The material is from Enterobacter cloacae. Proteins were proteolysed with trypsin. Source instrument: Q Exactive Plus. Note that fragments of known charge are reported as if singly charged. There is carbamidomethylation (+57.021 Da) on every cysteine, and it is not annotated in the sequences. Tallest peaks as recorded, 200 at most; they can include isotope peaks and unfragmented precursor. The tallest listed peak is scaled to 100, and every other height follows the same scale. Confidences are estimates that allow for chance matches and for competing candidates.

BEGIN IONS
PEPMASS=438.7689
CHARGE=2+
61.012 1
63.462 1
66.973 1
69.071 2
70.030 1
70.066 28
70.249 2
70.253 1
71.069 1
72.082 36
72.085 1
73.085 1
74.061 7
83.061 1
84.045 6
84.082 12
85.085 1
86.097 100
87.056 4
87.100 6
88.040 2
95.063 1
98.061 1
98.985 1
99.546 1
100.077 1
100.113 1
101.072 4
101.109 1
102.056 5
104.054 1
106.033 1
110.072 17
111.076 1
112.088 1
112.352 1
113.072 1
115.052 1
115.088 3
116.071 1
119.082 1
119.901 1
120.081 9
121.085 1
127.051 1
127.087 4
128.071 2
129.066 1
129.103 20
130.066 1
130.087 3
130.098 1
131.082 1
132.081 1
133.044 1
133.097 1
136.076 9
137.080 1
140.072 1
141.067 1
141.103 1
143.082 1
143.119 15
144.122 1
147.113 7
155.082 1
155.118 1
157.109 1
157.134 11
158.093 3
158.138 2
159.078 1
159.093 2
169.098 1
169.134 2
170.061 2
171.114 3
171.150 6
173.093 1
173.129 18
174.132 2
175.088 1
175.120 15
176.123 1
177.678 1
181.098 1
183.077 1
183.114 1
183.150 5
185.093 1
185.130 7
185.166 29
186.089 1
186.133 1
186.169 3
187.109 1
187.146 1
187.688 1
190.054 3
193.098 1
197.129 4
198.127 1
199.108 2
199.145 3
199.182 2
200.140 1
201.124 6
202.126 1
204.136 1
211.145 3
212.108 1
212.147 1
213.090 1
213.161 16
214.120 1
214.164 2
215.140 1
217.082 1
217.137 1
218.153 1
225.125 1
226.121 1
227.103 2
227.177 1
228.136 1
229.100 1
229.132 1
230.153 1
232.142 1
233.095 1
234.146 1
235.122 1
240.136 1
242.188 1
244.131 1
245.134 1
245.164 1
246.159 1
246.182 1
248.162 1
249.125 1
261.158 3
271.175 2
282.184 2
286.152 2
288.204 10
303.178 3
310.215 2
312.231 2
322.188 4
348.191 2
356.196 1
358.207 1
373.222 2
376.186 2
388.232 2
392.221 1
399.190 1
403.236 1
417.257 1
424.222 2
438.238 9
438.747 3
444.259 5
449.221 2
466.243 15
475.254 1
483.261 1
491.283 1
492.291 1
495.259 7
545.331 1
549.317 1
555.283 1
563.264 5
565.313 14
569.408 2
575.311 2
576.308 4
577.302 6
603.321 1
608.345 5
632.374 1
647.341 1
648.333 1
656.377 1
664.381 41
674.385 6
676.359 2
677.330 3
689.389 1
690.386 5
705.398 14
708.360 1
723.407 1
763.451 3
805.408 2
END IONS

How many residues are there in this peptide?
8 amino acid residues.

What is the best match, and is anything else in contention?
{"LVVVYGAR": "99%"}

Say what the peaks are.
86.097 = imm(L/I) | 664.381 = y6 | 72.082 = imm(V) | 185.166 = a2 | 213.161 = b2 | 175.120 = y1 | 466.243 = y4 | 565.313 = y5 | 136.076 = imm(Y) | 171.150 = int VV-CO | 87.100 = imm(L/I) M+1 | 101.072 = int GA-CO | 763.451 = y7 | 199.145 = int VV | 158.093 = y1-NH3 | 186.169 = a2 M+1 | 303.178 = y3 | 286.152 = y3-NH3 | 214.164 = b2 M+1 | 449.221 = y4-NH3 | 312.231 = b3 | 73.085 = imm(V) M+1 | 112.088 = imm(R-NH3) | 176.123 = y1 M+1 | 246.159 = y2 | 129.066 = int GA | 229.132 = y2-NH3 | 137.080 = imm(Y) M+1 | 157.109 = y1-H2O

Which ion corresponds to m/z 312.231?
The ion at m/z 312.231 is b3, corresponding to the first 3 residues (LVV), charge 1+.

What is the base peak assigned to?
The ion observed at m/z 86.097 is imm(L/I). It represents the immonium ion of leucine or isoleucine.